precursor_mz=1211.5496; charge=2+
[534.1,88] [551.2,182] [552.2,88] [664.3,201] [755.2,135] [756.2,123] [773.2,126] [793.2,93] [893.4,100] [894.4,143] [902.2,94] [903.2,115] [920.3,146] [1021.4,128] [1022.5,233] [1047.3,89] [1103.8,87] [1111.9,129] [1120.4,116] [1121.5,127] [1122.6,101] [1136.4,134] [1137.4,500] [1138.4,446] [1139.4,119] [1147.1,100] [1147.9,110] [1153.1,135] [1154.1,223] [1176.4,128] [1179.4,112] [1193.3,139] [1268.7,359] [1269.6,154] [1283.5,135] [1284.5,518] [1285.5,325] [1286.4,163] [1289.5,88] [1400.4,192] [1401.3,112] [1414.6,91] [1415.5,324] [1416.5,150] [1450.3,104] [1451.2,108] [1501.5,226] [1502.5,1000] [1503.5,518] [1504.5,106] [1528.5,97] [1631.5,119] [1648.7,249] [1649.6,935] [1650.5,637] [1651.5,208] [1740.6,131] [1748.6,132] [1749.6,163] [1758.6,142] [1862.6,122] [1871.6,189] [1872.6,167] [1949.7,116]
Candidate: AGAEGSSNVFSMFDQTQ(deam)IQEFK [fairly confident]
Mods: deamidation on Q17
Formula: C105H156N26O38S
Backbone bonds with an ion: 14 of 21
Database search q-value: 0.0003
Precursor neutral mass: 2421.085 Da
Order not fixed by the main ion series: A1-A3, E4-S6, Q19-K22
Peak assignments: 534.1: y4-NH3; 551.2: y4; 552.2: y4 isotope; 664.3: y5; 755.2: b9-H2O; 773.2: b9; 793.2: y6; 894.4: y7; 902.2: b10-H2O; 903.2: b10-NH3; 920.3: b10; 1022.5: y8; 1111.9: y19^2; 1120.4: b12-H2O or y9-NH3; 1121.5: b12-NH3; 1122.6: b12-NH3 isotope; 1137.4: y9; 1284.5: y10; 1400.4: b14; 1401.3: b14 isotope; 1415.5: y11; 1416.5: y11 isotope; 1502.5: y12; 1503.5: y12 isotope; 1528.5: b15; 1649.6: y13; 1650.5: y13 isotope; 1740.6: b17-H2O; 1748.6: y14; 1749.6: y14 isotope; 1758.6: b17; 1862.6: y15; 1871.6: b18; 1872.6: b18 isotope; 1949.7: y16

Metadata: The protease here was trypsin. Acquired with CID fragmentation. The fragment scans are low resolution (about ±0.5 m/z).